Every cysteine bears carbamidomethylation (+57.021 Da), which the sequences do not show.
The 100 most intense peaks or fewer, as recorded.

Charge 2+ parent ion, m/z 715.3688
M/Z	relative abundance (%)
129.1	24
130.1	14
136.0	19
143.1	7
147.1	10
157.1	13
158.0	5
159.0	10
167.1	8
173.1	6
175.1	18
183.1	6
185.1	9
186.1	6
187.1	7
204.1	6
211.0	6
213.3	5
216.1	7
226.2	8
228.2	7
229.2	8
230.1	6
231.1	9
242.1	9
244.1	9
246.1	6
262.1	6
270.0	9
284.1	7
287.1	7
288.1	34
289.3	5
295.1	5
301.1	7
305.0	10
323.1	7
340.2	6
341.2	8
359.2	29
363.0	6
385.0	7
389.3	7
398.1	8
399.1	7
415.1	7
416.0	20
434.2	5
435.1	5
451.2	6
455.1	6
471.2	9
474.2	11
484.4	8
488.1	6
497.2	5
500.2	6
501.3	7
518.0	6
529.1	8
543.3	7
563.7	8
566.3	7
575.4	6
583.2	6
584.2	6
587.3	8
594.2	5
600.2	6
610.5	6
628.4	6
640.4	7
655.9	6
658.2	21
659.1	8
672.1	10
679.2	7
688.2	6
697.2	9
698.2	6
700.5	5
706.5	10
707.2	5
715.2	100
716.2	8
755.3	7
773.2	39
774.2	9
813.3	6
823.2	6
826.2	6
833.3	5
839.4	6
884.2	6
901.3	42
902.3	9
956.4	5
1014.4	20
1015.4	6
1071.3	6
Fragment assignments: y7 or b8 = 901.3, b3 = 359.2, y5 = 658.2, b4 = 416.0, b9 or y8 = 1014.4, y1 = 175.1, y1-H2O = 157.1, precursor-H2O++ = 706.5, b2 = 244.1, y5 isotope = 659.1, b5 = 529.1, b4-H2O or y3-H2O = 398.1, a2 = 216.1
Candidate: ENDGLNQ(+0.98)Q(+0.98)IIKR
Match probability: 80%
Alternative assignments: ENDGLN(+0.98)QQ(+0.98)IIKR (10%)

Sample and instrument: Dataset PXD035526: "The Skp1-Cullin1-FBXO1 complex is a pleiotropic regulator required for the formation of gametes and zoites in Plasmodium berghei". Sample source (organism): Plasmodium berghei anka. Sample conditions: strain: ANKA; extract: anti-HA co-immunoprecipitation. The fragment scans are low resolution (about ±0.5 m/z).